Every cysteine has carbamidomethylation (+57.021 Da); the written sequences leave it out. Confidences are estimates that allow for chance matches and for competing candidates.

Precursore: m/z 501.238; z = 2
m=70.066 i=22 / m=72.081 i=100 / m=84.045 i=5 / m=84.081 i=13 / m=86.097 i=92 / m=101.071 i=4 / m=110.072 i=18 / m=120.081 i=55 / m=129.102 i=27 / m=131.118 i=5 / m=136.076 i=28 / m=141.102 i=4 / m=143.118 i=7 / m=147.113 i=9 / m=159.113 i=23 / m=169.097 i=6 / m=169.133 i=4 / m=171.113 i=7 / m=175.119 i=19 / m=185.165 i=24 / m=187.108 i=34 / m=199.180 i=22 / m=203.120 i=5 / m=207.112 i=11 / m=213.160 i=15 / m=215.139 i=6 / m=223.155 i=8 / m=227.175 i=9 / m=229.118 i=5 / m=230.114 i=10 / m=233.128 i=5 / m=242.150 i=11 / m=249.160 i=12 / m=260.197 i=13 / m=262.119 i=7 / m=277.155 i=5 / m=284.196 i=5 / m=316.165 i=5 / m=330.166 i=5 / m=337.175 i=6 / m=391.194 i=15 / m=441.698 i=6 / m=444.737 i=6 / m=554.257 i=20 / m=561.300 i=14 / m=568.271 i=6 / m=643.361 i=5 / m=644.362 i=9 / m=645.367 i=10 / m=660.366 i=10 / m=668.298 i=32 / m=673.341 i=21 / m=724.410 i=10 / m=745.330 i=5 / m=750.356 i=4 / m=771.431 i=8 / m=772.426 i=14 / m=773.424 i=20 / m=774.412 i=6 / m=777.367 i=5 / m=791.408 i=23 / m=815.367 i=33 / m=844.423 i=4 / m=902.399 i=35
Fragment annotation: 72.081: immonium V; 84.045: immonium E-18; 120.081: immonium F; 136.076: immonium Y; 159.113: a2; 169.097: b2-18; 175.119: y1; 187.108: b2; 262.119: internal FN; 316.165: b3-18; 391.194: y3; 554.257: y4; 668.298: y5; 815.367: y6; 902.399: y7
Candidate peptides: {"VSFNYSER": "99%"}
Formula: C44H64N12O15; Residues the ladder does not order: S6-E7

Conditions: Sample source (organism): Nezara viridula. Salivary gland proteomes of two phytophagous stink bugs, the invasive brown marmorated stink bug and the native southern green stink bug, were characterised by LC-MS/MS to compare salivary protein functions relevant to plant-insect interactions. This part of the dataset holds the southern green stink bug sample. Recorded for this sample: material: salivary glands; sex and stage: mature female; extract: soluble protein extract, trypsin digest. enzyme=trypsin. Measured on Q Exactive Plus.